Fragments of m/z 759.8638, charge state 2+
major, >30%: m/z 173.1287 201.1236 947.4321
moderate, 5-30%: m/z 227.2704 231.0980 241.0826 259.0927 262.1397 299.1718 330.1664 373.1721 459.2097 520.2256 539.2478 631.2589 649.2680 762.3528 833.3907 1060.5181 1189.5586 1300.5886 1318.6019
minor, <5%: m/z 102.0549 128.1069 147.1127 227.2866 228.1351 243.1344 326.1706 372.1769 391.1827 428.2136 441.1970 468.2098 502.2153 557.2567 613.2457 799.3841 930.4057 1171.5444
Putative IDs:
  SIEEINALEEEDK, firm, 99%
Theoretical neutral mass: 1517.7097 Da
Matched intensity: 92%
Cleavages seen: 11 of 12
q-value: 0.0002
Observed mass: 1517.713 Da
Termini: one end was not made by the enzyme
Order not fixed by the main ion series: S1-I2
Marked peaks:
m/z 102.05: Imm-E
m/z 147.11: y(1)
m/z 173.13: a(2)
m/z 201.12: b(2)
m/z 228.14: int IN
m/z 231.10: int EE-CO
m/z 241.08: int EE-H2O
m/z 243.13: int IE
m/z 259.09: int EE
m/z 262.14: y(2)
m/z 299.17: int INA
m/z 330.17: b(3)
m/z 372.18: int IEE
m/z 373.17: y(3)-H2O
m/z 391.18: y(3)
m/z 428.21: int EINA
m/z 441.20: b(4)-H2O
m/z 459.21: b(4)
m/z 502.22: y(4)-H2O
m/z 520.23: y(4)
m/z 631.26: y(5)-H2O
m/z 649.27: y(5)
m/z 762.35: y(6)
m/z 833.39: y(7)
m/z 930.41: y(8)-NH3
m/z 947.43: y(8)
m/z 1060.52: y(9)
m/z 1171.54: y(10)-H2O
m/z 1189.56: y(10)
m/z 1300.59: y(11)-H2O
m/z 1318.60: y(11)

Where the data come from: The protein sample was treated with trypsin for digestion. Fragmentation: HCD.